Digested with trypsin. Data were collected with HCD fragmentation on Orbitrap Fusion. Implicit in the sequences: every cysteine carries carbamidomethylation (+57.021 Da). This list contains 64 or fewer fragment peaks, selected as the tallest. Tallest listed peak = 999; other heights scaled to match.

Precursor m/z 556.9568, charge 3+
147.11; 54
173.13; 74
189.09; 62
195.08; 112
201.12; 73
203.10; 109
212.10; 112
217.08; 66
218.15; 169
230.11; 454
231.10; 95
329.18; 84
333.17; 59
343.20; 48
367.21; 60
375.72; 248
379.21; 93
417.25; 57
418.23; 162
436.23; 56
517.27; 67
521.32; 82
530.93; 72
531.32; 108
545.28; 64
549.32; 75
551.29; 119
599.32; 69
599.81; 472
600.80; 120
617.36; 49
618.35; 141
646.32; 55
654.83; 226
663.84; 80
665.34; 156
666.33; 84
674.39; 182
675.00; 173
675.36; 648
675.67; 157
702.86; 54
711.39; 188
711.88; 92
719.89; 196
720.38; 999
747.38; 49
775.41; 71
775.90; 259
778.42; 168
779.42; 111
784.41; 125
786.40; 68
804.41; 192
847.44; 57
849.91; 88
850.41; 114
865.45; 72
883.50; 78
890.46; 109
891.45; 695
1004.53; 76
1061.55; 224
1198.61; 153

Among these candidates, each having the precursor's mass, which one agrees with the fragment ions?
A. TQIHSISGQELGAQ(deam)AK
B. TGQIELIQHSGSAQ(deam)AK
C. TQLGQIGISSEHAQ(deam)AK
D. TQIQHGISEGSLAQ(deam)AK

Which one? D, TQIQHGISEGSLAQ(deam)AK. The matched b and y ions number 8 for A, 5 for B, 8 for C and 21 for D.

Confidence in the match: very likely, 95%
Ions assigned: 147.11 -> y1 | 189.09 -> internal SE-CO | 201.12 -> y2-NH3 | 212.10 -> b2-H2O | 217.08 -> internal SE | 218.15 -> y2 | 230.11 -> b2 | 329.18 -> y7-H2O^2 | 333.17 -> b6^2 | 343.20 -> b3 | 379.21 -> internal IQH | 418.23 -> y4 | 436.23 -> internal IQHG | 531.32 -> y5 | 551.29 -> precursor-NH3^3 | 599.81 -> y12^2 | 618.35 -> y6 | 654.83 -> y13-H2O^2 | 663.84 -> y13^2 | 665.34 -> b6 | 675.36 -> y7 | 720.38 -> y14^2 | 775.41 -> y15-H2O^2 | 775.90 -> y15-NH3^2 | 778.42 -> b7 | 784.41 -> y15^2 | 786.40 -> y8-H2O | 804.41 -> y8 | 847.44 -> b8-H2O | 865.45 -> b8 | 891.45 -> y9 | 1004.53 -> y10 | 1061.55 -> y11 | 1198.61 -> y12